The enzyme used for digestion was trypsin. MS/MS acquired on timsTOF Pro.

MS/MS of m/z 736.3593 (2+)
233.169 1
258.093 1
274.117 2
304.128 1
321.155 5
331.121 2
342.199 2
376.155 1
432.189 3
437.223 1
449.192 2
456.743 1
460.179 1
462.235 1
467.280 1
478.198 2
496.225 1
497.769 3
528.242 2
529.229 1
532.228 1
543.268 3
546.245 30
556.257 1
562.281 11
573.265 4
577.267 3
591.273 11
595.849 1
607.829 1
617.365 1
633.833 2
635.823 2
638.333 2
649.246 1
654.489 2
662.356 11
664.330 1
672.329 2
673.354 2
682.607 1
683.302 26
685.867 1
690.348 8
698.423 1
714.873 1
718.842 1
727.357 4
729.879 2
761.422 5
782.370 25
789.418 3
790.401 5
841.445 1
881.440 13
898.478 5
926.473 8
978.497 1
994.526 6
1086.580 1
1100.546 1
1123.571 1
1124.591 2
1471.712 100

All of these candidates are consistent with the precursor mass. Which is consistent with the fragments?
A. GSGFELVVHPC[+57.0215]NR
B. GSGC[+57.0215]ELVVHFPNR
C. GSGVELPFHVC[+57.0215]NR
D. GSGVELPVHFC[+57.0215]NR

A, that is, GSGFELVVHPC[+57.0215]NR.

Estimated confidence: very high, 99%
Fragment ions: 258.093 internal PC[+57.0215]; 449.192 y(3); 460.179 b(5)-H2O; 478.198 b(5); 497.769 y(8)++; 546.245 y(4); 562.281 y(9)++; 573.265 b(6)-H2O; 591.273 b(6); 635.823 y(10)++; 664.330 y(11)++; 672.329 b(7)-H2O; 683.302 y(5); 690.348 b(7); 727.357 parent-H2O++; 761.422 a(8); 782.370 y(6); 789.418 b(8); 881.440 y(7); 898.478 a(9); 926.473 b(9); 994.526 y(8); 1123.571 y(9); 1471.712 parent